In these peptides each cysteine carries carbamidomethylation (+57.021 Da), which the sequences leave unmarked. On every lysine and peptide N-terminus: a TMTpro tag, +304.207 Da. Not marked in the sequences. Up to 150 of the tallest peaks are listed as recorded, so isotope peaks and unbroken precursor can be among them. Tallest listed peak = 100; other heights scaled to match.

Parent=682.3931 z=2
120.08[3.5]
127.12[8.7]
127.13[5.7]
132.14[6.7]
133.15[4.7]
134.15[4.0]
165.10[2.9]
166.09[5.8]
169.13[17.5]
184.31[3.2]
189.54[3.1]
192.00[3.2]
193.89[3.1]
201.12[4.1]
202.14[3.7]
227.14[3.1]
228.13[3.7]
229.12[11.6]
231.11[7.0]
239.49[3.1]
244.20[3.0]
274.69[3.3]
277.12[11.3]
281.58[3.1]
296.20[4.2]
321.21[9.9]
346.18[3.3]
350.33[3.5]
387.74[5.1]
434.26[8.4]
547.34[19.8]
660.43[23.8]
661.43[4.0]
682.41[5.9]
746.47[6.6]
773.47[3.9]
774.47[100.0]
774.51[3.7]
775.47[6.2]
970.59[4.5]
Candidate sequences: {"ELLNPVVEF": "99%"}
Modifications: only the fixed ones
Theoretical neutral mass: 1362.7720 Da
Backbone bonds with an ion: 6 of 8
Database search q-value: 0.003
Taxon: Mus musculus
Cleavage: one end was not made by the enzyme
Residues whose order the peaks leave open: P5-V6, V7-E8
Explained peaks:
y1 +F 166.09
b1 +E 434.26
b2 +L 547.34
b3 +L 660.43
b4 +N 774.47
b6 +PV 970.59
y2-H2O 277.12
a4 746.47
internal VE-CO 201.12
internal LN 228.13
internal VE 229.12
internal PVV 296.20
immonium F 120.08
reporter 127.12
reporter 127.13
reporter 132.14
reporter 133.15
reporter 134.15
b3 isotope 661.43
b4 isotope 775.47

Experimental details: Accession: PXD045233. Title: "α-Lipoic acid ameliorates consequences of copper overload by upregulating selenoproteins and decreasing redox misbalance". Sample origin: Mus musculus. Conditions of this sample: strain: 3T3-L1; material: preadipocytes; method: TMTpro labelling, no fractionation. Protein digestion was performed with trypsin. Fragmentation mode: HCD.